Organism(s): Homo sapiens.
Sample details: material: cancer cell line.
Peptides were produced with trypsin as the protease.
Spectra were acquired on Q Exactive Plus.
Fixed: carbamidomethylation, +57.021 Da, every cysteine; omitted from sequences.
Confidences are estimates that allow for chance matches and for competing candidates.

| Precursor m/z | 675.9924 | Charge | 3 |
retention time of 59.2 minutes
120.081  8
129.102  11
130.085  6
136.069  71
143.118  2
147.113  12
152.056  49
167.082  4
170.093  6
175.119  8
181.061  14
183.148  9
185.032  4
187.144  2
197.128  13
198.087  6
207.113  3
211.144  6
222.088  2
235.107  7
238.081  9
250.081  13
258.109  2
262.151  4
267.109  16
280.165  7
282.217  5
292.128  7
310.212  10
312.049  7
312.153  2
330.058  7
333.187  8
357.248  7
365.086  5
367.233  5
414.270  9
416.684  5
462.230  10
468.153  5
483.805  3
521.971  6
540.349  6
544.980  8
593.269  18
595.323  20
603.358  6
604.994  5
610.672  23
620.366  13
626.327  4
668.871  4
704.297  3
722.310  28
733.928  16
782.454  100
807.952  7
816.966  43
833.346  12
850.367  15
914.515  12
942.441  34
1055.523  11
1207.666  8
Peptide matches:
* S(+79.97)QS(+79.97)PINCIRPSVLGPLK | 99%
Elemental formula: C81H142N24O30P2S | Precursor mass error: +1.7 ppm | Matched intensity: 32% | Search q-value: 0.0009 | Protein's organism: Homo sapiens | Measured neutral mass: 2024.955 Da | Order not fixed by the main ion series: S1-S3, I5-N6, R9-L13, P15-L16
Peak labels:
120.081  8 [none]
129.102  11 [y1-18]
130.085  6 [y1-17]
136.069  71 [none]
143.118  2 [none]
147.113  12 [y1]
152.056  49 [none]
167.082  4 [none]
170.093  6 [none]
175.119  8 [none]
181.061  14 [none]
183.148  9 [none]
185.032  4 [none]
187.144  2 [none]
197.128  13 [none]
198.087  6 [b2-98]
207.113  3 [none]
211.144  6 [none]
222.088  2 [none]
235.107  7 [none]
238.081  9 [none]
250.081  13 [none]
258.109  2 [none]
262.151  4 [none]
267.109  16 [none]
280.165  7 [none]
282.217  5 [none]
292.128  7 [none]
310.212  10 [none]
312.049  7 [none]
312.153  2 [none]
330.058  7 [none]
333.187  8 [none]
357.248  7 [y3]
365.086  5 [b3-98]
367.233  5 [internal VLGP]
414.270  9 [y4]
416.684  5 [none]
462.230  10 [none]
468.153  5 [none]
483.805  3 [y9^2+]
521.971  6 [y14^3+]
540.349  6 [y10^2+]
544.980  8 [none]
593.269  18 [none]
595.323  20 [none]
603.358  6 [none]
604.994  5 [none]
610.672  23 [none]
620.366  13 [y11^2+]
626.327  4 [none]
668.871  4 [y12-17^2+]
704.297  3 [none]
722.310  28 [none]
733.928  16 [y13^2+]
782.454  100 [y14^2+]
807.952  7 [none]
816.966  43 [y15-98^2+]
833.346  12 [none]
850.367  15 [none]
914.515  12 [none]
942.441  34 [none]
1055.523  11 [none]
1207.666  8 [none]